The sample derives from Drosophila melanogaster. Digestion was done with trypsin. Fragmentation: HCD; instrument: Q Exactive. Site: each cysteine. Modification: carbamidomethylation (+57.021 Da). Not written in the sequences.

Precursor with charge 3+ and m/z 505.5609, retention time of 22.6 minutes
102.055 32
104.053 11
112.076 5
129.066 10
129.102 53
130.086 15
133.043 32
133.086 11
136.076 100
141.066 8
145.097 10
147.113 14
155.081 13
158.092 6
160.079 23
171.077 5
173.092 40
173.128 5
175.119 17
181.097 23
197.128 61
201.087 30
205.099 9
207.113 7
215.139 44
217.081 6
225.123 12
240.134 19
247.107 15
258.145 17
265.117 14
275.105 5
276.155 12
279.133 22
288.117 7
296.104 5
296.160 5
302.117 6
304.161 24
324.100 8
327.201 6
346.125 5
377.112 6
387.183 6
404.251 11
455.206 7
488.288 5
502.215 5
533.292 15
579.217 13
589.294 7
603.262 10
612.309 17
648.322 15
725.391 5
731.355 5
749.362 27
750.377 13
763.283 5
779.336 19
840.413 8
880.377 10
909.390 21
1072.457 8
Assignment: ELAEYCTDEKEK - high
Share of listed intensity explained: 46% | Observed mass: 1513.661 Da | Residues the ladder does not order: E1-E4
Annotation: 102.055 [a(1)] | 129.102 [y(1)-H2O] | 130.086 [y(1)-NH3] | 133.043 [immonium C(cam)] | 136.076 [immonium Y] | 147.113 [y(1)] | 215.139 [a(2)] | 225.123 [b(2)-H2O] | 258.145 [y(2)-H2O] | 276.155 [y(2)] | 296.160 [b(3)-H2O] | 346.125 [TDE internal] | 377.112 [CTD internal] | 404.251 [y(3)] | 455.206 [y(7)^2] | 502.215 [DEKE internal] | 533.292 [y(4)] | 648.322 [y(5)] | 731.355 [y(6)-H2O] | 749.362 [y(6)] | 909.390 [y(7)] | 1072.457 [y(8)]